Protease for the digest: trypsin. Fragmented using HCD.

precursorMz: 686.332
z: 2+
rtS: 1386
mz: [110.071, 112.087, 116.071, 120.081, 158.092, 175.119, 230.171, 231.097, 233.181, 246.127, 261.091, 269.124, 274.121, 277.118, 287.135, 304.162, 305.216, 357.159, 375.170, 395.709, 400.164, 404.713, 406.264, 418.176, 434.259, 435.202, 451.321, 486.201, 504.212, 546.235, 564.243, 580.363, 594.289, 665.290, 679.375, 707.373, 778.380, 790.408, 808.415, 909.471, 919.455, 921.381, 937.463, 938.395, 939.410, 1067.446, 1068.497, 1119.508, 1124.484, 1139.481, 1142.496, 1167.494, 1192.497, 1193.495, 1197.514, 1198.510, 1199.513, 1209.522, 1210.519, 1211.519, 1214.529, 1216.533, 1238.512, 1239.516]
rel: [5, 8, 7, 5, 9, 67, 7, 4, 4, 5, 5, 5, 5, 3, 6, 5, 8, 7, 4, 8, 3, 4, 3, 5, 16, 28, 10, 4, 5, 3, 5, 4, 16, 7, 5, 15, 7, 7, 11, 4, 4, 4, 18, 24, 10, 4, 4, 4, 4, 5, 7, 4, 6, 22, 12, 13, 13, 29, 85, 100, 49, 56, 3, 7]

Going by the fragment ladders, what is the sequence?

With a charge of 2+, the precursor at m/z 686.332 amounts to 1370.649 Da as a neutral molecule.

The y series is read from the C-terminus and starts from water plus a proton (19.018):
y1 175.119: +156.101 = R
y2 304.162: +129.043 = E
y3 435.202: +131.040 = M
y4 564.243: +129.041 = E
y5 665.290: +101.047 = T
y6 778.380: +113.090 = L/I
y7 938.395: +160.015 = C(+57.02)
Difference between MH+ and the last y ion: 433.26 = E with the terminal +304.21

The b series goes from the N-terminus, and its starting value is a proton (1.007):
b1 434.259: +433.252 = E with the terminal +304.21
b2 594.289: +160.030 = C(+57.02)
b3 707.373: +113.084 = L/I
b4 808.415: +101.042 = T
b5 937.463: +129.048 = E
b6 1068.497: +131.034 = M
Difference between MH+ less water and the last b ion: 285.15 = maybe E + R, or V + W; order not shown

Sequence matched: [TMTpro]-EC[Carbamidomethyl]LTEMER (theoretical mass 1370.649 Da). The mass differences alone cannot distinguish L from I.

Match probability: 99%
Peaks accounted for:
- 175.119: y1 +R
- 304.162: y2 +E
- 435.202: y3 +M
- 564.243: y4 +E
- 665.290: y5 +T
- 778.380: y6 +L
- 938.395: y7 +C[Carbamidomethyl]
- 434.259: b1 +[TMTpro]-E
- 594.289: b2 +C[Carbamidomethyl]
- 707.373: b3 +L
- 808.415: b4 +T
- 937.463: b5 +E
- 1068.497: b6 +M
- 158.092: y1-17
- 287.135: y2-17
- 418.176: y3-17
- 546.235: y4-18
- 921.381: y7-17
- 790.408: b4-18
- 919.455: b5-18
- 406.264: a1
- 679.375: a3
- 909.471: a5
- 357.159: internal C[Carbamidomethyl]LT-18
- 375.170: internal C[Carbamidomethyl]LT
- 504.212: internal C[Carbamidomethyl]LTE
- 112.087: immonium R-17
- 305.216: tag ion